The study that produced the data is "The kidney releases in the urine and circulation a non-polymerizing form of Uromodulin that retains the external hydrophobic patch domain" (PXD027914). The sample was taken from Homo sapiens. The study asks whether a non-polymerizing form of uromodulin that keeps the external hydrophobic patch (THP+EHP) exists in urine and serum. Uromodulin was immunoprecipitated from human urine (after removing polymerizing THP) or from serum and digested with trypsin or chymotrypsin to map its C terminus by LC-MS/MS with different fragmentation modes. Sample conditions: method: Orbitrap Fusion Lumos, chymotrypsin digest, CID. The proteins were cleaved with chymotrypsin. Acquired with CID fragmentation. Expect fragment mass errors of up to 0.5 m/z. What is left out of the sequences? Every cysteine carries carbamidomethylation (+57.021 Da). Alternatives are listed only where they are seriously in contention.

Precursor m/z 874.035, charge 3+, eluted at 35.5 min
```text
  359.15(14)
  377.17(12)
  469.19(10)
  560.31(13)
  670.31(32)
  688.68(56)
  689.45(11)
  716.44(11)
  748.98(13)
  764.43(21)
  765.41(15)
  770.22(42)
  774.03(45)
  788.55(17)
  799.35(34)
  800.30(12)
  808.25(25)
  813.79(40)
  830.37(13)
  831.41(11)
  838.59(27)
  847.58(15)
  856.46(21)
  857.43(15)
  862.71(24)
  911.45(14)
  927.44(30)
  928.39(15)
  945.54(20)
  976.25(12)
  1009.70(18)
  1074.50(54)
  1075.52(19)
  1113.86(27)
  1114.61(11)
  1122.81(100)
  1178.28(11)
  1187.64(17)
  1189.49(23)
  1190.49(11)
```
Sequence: CSEPEKVDKDNEDFQESNRMY
How sure: almost certain
PTMs: only the fixed ones; Calculated mass: 2619.0853 Da; Intensity explained: 67%; From protein: Ceruloplasmin (CP, P00450); Order not shown by the fragments: C1-E3, P4-E5, K6-V7, D8-E12, S17-N18
Ions assigned: 359.15 = b3-H2O, 377.17 = b3, 469.19 = y3, 670.31 = y5, 716.44 = b12++ or y17+++, 748.98 = y18+++, 770.22 = b19+++, 774.03 = b13++, 799.35 = y6, 800.30 = y6 13C, 813.79 = b20+++, 830.37 = b7, 838.59 = y13++ or b14-H2O++, 847.58 = b14++, 911.45 = b15++, 927.44 = y7, 945.54 = y15++ or b8, 976.25 = b16++, 1009.70 = y16++, 1074.50 = y8, 1075.52 = y8 13C, 1122.81 = y18++, 1189.49 = y9, 1190.49 = y9 13C